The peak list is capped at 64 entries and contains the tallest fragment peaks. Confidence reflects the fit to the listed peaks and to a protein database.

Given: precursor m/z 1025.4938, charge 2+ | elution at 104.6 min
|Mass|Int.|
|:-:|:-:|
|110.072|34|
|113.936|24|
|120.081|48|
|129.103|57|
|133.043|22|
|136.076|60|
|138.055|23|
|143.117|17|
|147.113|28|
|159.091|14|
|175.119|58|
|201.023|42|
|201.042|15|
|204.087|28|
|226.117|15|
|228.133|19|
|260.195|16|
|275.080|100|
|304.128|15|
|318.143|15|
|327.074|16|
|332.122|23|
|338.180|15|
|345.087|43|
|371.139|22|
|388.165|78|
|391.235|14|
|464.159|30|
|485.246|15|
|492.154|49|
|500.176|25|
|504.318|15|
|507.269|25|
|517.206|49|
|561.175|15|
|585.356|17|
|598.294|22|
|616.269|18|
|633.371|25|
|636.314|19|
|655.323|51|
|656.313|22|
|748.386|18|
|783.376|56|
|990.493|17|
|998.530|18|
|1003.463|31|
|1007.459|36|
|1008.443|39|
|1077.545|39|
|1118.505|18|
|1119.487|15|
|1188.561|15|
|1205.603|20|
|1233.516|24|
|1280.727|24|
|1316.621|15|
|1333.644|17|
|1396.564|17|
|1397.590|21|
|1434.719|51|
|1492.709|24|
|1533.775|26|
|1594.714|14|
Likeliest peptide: C(cam)NLEVTQQSEIDELMLK 0.99
PTMs: carbamidomethylation on C1 | Protein's organism: Tenebrio molitor | Precursor neutral mass: 2048.973 Da | Order not shown by the fragments: C1-N2, S9-I11
Explained peaks: 147.11 (y1); 260.20 (y2); 391.24 (y3); 504.32 (y4); 633.37 (y5); 748.39 (y6); 1077.55 (y9); 1205.60 (y10); 1333.64 (y11); 1434.72 (y12); 1533.78 (y13); 275.08 (b2); 388.17 (b3); 517.21 (b4); 616.27 (b5); 129.10 (y1-H2O); 1188.56 (y10-NH3); 1316.62 (y11-NH3); 371.14 (b3-NH3); 500.18 (b4-NH3); 133.04 (a1)

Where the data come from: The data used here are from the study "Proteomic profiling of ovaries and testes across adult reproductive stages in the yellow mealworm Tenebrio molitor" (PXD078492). The sample derives from Tenebrio molitor. Digestion enzyme: trypsin. Instrument: Q Exactive HF (fragmentation by HCD).